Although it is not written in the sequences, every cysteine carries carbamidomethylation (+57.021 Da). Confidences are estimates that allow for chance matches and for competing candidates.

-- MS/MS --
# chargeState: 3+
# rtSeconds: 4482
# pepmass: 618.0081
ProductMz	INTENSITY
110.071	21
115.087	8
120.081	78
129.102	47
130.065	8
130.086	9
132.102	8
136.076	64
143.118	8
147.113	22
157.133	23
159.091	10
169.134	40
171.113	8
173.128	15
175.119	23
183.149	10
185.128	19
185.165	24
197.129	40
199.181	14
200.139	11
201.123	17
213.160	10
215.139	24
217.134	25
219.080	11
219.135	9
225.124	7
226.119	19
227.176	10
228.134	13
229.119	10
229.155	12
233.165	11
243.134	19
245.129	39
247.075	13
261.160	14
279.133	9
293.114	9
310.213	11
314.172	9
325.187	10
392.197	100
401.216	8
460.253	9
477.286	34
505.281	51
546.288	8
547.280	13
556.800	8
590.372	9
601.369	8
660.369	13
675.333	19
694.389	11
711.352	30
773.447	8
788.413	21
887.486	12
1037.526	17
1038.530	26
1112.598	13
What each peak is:
175.119  y1+ +R
546.288  y4+ +ELE
675.333  y5+ +E
788.413  y6+ +I
887.486  y7+ +V
1112.598  y9+ +PQ
556.800  y9++
185.128  b2+ +AL
314.172  b3+ +E
157.133  a2+
Best hit: ALEIELAPQVIEELER (90%)
Modified residues: none; Chemical formula: C82H138N20O28; Calculated mass: 1850.9989 Da; Error: +1.9 ppm; Matched intensity: 13%; Bond coverage: 8 of 15; Neutral mass: 1851.002 Da

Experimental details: Proteolytic enzyme: trypsin. Measured on Orbitrap Exploris 480 (HCD).